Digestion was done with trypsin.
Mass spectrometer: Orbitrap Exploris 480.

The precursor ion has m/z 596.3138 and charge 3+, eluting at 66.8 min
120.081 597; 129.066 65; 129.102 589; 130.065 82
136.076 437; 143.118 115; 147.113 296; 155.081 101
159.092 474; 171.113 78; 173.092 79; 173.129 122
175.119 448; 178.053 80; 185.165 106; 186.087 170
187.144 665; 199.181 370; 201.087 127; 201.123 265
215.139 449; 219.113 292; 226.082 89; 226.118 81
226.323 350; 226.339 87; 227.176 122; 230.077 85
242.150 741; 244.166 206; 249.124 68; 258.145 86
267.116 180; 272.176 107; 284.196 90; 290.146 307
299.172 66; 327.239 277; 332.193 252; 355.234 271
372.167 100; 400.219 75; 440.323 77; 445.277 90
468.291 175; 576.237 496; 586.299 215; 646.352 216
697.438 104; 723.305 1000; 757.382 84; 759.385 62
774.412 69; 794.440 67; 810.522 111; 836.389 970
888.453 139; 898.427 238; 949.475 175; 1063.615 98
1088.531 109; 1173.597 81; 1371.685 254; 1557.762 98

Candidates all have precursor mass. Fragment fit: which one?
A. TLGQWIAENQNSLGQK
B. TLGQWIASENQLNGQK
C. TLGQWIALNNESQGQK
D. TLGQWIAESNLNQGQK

TLGQWIAENQNSLGQK, option A. Counting the matched b and y ions gives 10 for A, 6 for B, 6 for C and 7 for D.

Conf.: probable, 90%
What each peak is:
* 147.113 = y1
* 332.193 = y3
* 445.277 = y4
* 646.352 = y6
* 774.412 = y7
* 888.453 = y8
* 1088.531 = y10
* 215.139 = b2
* 400.219 = b4
* 586.299 = b5
* 129.102 = y1-H2O
* 258.145 = y2-NH3
* 757.382 = y7-NH3
* 187.144 = a2
* 244.166 = a3
* 299.172 = int. LGQ
* 372.167 = int. GQW
* 159.092 = imm W